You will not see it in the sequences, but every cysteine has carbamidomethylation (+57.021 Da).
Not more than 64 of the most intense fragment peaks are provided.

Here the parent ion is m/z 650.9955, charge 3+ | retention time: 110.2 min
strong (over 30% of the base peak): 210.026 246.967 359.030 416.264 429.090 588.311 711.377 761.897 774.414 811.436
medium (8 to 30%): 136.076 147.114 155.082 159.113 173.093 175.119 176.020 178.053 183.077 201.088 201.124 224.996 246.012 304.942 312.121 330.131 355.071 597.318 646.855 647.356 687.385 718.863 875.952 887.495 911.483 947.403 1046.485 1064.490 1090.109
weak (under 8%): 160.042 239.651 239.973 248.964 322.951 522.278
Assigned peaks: none made
Leading candidate: unassigned
Observed mass: 1949.965 Da

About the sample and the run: Enzyme used for proteolysis: trypsin. Instrument for these spectra: Q Exactive.